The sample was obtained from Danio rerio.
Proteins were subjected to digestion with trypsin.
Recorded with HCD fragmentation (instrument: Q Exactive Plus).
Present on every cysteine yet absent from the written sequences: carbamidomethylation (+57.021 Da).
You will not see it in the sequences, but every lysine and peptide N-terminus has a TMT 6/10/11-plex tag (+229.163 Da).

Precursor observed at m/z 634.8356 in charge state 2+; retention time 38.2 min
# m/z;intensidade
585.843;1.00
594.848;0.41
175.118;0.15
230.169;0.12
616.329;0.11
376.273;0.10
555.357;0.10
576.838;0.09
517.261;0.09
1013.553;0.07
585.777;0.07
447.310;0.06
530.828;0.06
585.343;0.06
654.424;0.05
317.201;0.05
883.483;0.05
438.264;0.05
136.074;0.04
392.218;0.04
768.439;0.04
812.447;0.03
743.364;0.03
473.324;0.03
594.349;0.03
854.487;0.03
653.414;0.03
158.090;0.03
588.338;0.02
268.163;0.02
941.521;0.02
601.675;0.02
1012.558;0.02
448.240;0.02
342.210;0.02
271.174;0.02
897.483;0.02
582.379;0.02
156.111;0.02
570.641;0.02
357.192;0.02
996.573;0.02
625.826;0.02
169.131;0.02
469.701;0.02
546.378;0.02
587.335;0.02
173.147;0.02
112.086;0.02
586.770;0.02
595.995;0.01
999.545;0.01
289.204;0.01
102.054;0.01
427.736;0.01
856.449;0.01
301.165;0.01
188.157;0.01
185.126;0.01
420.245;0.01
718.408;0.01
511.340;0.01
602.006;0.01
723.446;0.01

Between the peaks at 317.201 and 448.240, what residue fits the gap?
The step is 131.039; methionine (M) has residue mass 131.040 and matches it.

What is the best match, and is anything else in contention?
SMS(ph)VPVALR - 99%

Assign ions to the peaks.
112.086 -> imm(R-NH3), 158.090 -> y1-NH3, 175.118 -> y1, 185.126 -> internal-AL, 230.169 -> whole tag, 268.163 -> internal-PVA, 271.174 -> y2-NH3, 289.204 -> a1, 317.201 -> b1, 342.210 -> y3-NH3, 420.245 -> a2, 448.240 -> b2, 517.261 -> b3-H3PO4, 555.357 -> y5, 585.843 -> prec-H3PO4²⁺, 616.329 -> b4-H3PO4, 625.826 -> prec-H2O²⁺, 654.424 -> y6, 723.446 -> y7-H3PO4, 812.447 -> b6-H3PO4, 854.487 -> y8-H3PO4, 883.483 -> b7-H3PO4, 996.573 -> b8-H3PO4